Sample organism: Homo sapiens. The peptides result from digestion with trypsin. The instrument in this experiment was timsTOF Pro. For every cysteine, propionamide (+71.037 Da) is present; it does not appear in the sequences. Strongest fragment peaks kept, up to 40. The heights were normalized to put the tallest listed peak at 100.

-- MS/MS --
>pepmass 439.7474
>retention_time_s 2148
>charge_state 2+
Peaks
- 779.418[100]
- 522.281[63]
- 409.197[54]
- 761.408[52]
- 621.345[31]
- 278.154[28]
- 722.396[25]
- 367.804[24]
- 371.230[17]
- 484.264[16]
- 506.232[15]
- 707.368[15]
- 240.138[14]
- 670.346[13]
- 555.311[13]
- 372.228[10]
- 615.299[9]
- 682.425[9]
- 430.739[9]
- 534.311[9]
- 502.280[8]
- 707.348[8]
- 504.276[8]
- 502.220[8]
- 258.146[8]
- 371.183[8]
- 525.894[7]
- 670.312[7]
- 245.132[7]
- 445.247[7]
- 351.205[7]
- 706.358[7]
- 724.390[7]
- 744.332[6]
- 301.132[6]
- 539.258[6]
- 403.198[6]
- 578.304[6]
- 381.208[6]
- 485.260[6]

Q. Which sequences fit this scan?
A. {"VGTVIMMK": "very high"}

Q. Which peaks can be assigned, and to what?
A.
- y2, 278.154
- y3, 409.197
- y4, 522.281
- y5, 621.345
- y6, 722.396
- y7, 779.418
- b3, 258.146
- y7-18, 761.408
- y7-18^2, 381.208
- b3-18, 240.138
- prec-18^2, 430.739
- int. IM, 245.132
- int. GTVI, 371.230
- int. TVIM, 445.247